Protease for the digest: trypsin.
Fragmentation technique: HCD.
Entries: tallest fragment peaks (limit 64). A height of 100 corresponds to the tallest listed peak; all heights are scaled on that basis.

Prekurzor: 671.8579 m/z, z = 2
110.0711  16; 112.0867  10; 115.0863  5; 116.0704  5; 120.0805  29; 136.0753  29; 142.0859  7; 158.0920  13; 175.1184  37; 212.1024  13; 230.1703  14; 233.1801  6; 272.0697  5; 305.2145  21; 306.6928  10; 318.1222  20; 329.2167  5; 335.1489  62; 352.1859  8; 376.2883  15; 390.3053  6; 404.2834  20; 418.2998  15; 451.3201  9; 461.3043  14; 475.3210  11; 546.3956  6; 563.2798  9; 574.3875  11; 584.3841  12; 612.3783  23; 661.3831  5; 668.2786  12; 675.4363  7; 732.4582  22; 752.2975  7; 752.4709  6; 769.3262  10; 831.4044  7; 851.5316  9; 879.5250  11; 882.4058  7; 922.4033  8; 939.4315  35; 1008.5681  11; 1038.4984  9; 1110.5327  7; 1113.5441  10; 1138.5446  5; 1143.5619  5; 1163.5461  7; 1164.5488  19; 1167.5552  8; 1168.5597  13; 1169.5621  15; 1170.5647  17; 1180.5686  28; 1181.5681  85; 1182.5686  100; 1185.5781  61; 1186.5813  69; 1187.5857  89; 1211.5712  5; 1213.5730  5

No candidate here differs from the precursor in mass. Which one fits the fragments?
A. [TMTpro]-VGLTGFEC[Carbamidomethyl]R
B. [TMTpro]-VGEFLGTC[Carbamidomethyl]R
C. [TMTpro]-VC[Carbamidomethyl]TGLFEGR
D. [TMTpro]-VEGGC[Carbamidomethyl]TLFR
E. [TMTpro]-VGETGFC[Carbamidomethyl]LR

A
The counts of b and y ions that match are 13 for A, 7 for B, 3 for C, 3 for D and 5 for E.

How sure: 0.99
Peak assignments: y2 (335.15); y1 (175.12); y8 (939.43); immonium F (120.08); b5 (732.46); intact tag (305.21); y2-NH3 (318.12); b1 (404.28); a1 (376.29); b2 (461.30); y1-NH3 (158.09); y5 (668.28); b6 (879.53); b7 (1008.57); b3 (574.39); y6 (769.33); immonium R-NH3 (112.09); a6 (851.53); y8-NH3 (922.40); b4 (675.44); y7 (882.41); y6-NH3 (752.30); a3 (546.40)